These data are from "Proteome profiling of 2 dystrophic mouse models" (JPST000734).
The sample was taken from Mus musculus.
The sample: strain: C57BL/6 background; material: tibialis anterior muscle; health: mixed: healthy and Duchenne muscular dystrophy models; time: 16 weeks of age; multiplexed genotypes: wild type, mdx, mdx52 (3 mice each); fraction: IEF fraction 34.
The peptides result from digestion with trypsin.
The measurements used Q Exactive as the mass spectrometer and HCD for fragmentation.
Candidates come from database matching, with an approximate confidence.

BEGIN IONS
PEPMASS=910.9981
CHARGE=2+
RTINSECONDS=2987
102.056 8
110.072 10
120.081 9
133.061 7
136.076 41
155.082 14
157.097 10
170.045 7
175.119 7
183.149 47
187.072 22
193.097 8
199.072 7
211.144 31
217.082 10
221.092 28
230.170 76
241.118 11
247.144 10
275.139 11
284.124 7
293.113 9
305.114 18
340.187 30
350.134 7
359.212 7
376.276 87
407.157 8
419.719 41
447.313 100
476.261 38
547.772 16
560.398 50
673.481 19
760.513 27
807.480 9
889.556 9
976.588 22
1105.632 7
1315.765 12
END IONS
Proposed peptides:
* YGVGEPLESESLIAK[+229.1629]	99%
Mods: a TMT 6/10/11-plex tag on K15 | Chemical formula: C79[13C]4H134N17[15N]O27 | Calculated mass: 1819.9770 Da | Explained intensity: 73% | Protein: Titin (Ttn, A2ASS6) | Location: 24506-24520 | Residues whose order the peaks leave open: Y1-G2, V3-E5, P6-L7
Labelled peaks: 102.056 = immonium E; 136.076 = immonium Y; 157.097 = int(GV); 183.149 = int(PL-CO); 187.072 = int(GE); 193.097 = a2; 199.072 = int(ES-H2O); 211.144 = int(PL); 217.082 = int(ES); 221.092 = b2; 230.170 = whole tag; 284.124 = int(GEP); 340.187 = int(EPL); 376.276 = y1; 447.313 = y2; 560.398 = y3; 673.481 = y4; 760.513 = y5; 889.556 = y6; 976.588 = y7; 1105.632 = y8; 1315.765 = y10